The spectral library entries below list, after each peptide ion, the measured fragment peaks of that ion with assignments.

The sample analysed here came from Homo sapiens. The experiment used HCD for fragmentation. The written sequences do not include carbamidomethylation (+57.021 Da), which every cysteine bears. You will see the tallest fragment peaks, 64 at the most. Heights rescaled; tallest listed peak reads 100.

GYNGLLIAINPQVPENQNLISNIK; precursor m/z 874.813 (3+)
136.08	5	immonium Y
147.11	5	y1
193.10	4	a2
199.11	4	internal-PE-CO
226.12	28	internal-PQ
227.10	6	internal-PE
285.16	3	internal-NGL
299.17	7	internal-AIN
325.15	3	?
325.19	22	internal-INP
340.16	17	internal-NPQ
374.24	4	y3
403.20	10	?
411.24	3	?
422.21	5	?
438.24	5	?
439.23	17	internal-NPQV
460.22	14	?
461.27	25	y4
469.21	4	internal-PENQ
488.22	10	b5-NH3
505.24	4	b5
516.28	5	?
524.28	10	?
535.29	2	?
552.32	4	?
556.28	3	?
573.31	13	?
574.37	11	?
575.36	5	?
601.30	21	b6-NH3
606.33	14	?
618.33	10	b6
623.35	26	?
635.35	24	y11++
672.34	5	?
686.39	10	?
696.36	5	?
703.41	5	a7
713.40	9	b7-H2O
714.38	19	b7-NH3
719.41	5	?
731.41	16	b7
736.44	6	?
785.43	9	b8-NH3
797.44	14	y14++
801.49	9	y7
802.45	11	b8
849.53	3	?
854.46	7	y15++
897.50	4	?
898.51	7	b9-NH3
915.54	8	b9
1012.57	3	?
1029.57	3	b10
1043.58	9	y9
1123.58	4	?
1252.67	5	y11-NH3
1254.69	3	b12
1255.71	2	?
1269.69	100	y11
1336.76	4	?
1353.76	5	b13
1368.76	5	y12
P(correct): 0.99

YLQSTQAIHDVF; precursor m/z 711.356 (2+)
110.07	10	immonium H
120.08	7	immonium F
130.07	15	?
136.08	74	immonium Y
166.09	10	y1
170.06	5	?
187.11	5	?
198.09	3	internal-QS-H2O
216.10	3	internal-QS
242.15	9	internal-LQ
249.16	100	a2
251.15	5	internal-IH
253.09	21	internal-HD
277.15	27	b2
299.14	3	internal-QST-H2O
317.15	4	internal-QST
334.15	6	?
352.16	15	internal-HDV
366.18	9	internal-IHD
388.18	7	b3-NH3
405.21	12	b3
423.20	4	?
428.18	5	?
432.20	17	?
437.21	6	internal-AIHD
441.21	4	?
465.25	8	internal-IHDV
467.74	4	?
481.74	4	?
499.22	11	y4-H2O
501.27	2	?
508.29	4	?
517.24	37	y4
536.28	8	?
548.25	5	?
564.28	6	y10-H2O++
611.32	6	?
612.31	2	y5-H2O
630.32	8	y5
638.33	7	?
666.32	6	?
701.36	7	y6
749.36	2	?
753.36	15	?
765.39	5	?
780.40	3	?
795.90	2	?
812.40	5	y7-NH3
824.40	3	?
844.43	7	?
852.42	14	?
863.40	7	?
864.39	16	?
881.41	11	?
930.46	9	y8
963.45	11	?
980.49	6	?
981.48	7	?
1017.50	19	y9
1127.55	6	y10-H2O
1128.53	16	y10-NH3
1145.55	9	y10
1146.57	3	?
1157.55	4	b10
P(correct): 0.99

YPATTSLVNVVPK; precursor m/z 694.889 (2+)
101.07	5	?
110.07	12	?
115.52	3	?
120.08	6	?
129.10	33	y1-H2O
129.54	3	?
133.08	13	?
136.07	25	immonium Y
141.10	6	internal-PA-CO
147.11	14	y1
149.02	4	?
159.09	4	?
166.05	50	?
169.09	14	internal-PA
186.12	11	internal-VN-CO
214.12	4	internal-VN
215.14	4	?
226.12	4	?
226.15	23	y2-H2O
227.14	4	y2-NH3
233.13	27	a2
244.16	100	y2
252.13	4	internal-PAT-H2O
261.12	27	b2
270.14	9	internal-PAT
279.13	15	?
280.16	3	?
323.17	3	?
332.16	11	b3
333.22	3	?
341.14	10	?
343.23	6	y3
353.18	4	?
415.19	3	b4-H2O
448.20	15	?
478.03	3	?
516.23	3	b5-H2O
553.30	4	?
556.34	4	y5
581.29	3	?
594.35	3	?
604.35	14	y12-H2O++
613.35	15	y12++
619.26	3	?
632.34	8	?
632.83	4	?
652.81	3	?
655.41	5	y6
681.87	4	?
682.37	5	?
690.34	3	?
731.40	6	?
768.49	4	y7
855.51	12	y8
856.51	6	?
883.47	5	?
901.47	4	?
929.44	5	?
947.47	13	b9
956.56	15	y9
1005.53	4	?
1057.61	23	y10
1104.60	6	?
1128.64	19	y11
P(correct): 0.99